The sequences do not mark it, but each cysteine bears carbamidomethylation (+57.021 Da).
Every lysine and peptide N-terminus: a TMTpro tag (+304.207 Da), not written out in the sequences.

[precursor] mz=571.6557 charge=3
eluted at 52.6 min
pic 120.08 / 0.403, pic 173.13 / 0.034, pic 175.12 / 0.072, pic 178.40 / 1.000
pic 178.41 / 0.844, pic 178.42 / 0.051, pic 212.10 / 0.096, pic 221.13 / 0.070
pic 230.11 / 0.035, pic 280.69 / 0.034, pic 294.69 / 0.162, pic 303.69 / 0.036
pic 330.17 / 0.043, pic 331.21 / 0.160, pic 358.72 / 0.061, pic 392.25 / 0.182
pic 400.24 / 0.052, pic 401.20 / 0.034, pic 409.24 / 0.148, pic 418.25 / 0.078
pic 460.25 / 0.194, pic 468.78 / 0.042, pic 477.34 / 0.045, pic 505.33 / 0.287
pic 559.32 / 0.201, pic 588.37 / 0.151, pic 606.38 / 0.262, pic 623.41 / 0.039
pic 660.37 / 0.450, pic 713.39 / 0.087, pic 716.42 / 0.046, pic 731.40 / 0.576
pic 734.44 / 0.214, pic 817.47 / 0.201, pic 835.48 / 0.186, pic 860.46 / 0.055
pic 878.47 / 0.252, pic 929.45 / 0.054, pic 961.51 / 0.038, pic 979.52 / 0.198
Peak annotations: y1 +R (175.12) | y3 +VG (331.21) | y4 +E (460.25) | y5 +V (559.32) | y6 +T (660.37) | y7 +A (731.40) | y8 +F (878.47) | y9 +T (979.52) | b1 +S (392.25) | b2 +L (505.33) | b3 +T (606.38) | b4 +Q (734.44) | b5 +T (835.48) | y7-H2O (713.39) | y8-H2O (860.46) | y9-H2O (961.51) | b3-H2O (588.37) | b4-H2O (716.42) | b5-H2O (817.47) | a2 (477.34) | int TQ-H2O (212.10) | int TQ (230.11) | int TVE (330.17) | int ATVE (401.20) | Imm-F (120.08)
Candidate: SLTQTFATVEVGR, probability 99%
Calculated monoisotopic mass: 1711.9429 Da
Precursor mass error: +1.4 ppm
Intensity explained: 62%
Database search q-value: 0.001
Protein match: Deoxynucleotidyltransferase terminal-interacting protein 2 (DNTTIP2, Q5QJE6)
Protein positions: 362-374
Taxon: Homo sapiens
Precursor neutral mass: 1711.945 Da
Residues the ladder does not order: V11-G12

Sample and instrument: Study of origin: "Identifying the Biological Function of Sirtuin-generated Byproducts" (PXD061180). The sample was sourced from Homo sapiens. Sample details: strain: HCT116; material: cell lysate; extract: soluble fraction after 48-58 °C heat gradient; multiplexed treatments: water control, O-acetyl-ADP-ribose, ADP-ribose, nicotinamide, NAD, AMP (1 mM each). The peptides result from digestion with trypsin. MS/MS on Orbitrap Fusion Lumos, fragmentation by HCD.